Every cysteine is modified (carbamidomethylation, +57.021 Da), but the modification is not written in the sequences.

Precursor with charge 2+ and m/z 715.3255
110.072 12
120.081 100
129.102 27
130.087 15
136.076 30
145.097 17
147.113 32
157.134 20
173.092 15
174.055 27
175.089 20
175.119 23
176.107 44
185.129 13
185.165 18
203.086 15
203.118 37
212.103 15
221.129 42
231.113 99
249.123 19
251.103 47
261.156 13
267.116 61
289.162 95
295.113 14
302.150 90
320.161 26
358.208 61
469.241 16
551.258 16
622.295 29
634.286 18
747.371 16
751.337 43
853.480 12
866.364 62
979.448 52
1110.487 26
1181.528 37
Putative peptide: FTAMLDEAFDNR 0.99
Mods: none | Chemical formula: C62H92N16O21S | Calculated monoisotopic mass: 1428.6344 Da | Precursor error: +1.5 ppm | Intensity explained: 60% | Bonds covered: 9 of 11 | Protein's organism: Spodoptera frugiperda | Order taken from the database: F1-T2, F9-D10
Fragment ions: 120.081 is immonium F, 145.097 is int. TA-28, 173.092 is int. TA, 175.089 is int. AM-28, 175.119 is y1, 203.086 is int. AM, 221.129 is a2, 231.113 is b2-18, 249.123 is b2, 289.162 is y2, 302.150 is b3-18, 320.161 is b3, 551.258 is y4, 622.295 is y5, 751.337 is y6, 866.364 is y7, 979.448 is y8, 1110.487 is y9, 1181.528 is y10

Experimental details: Organisms in this study: Spodoptera frugiperda and Trichoplusia ni. Experimental condition: strain: Sf21; material: cells; extract: tryptic peptides, high pH reversed-phase prefractionated; method: MaxQuant Andromeda peak list, HCD FTMS. Cleaved with trypsin. Fragment m/z values are singly charged equivalents where a charge could be assigned, and as recorded otherwise.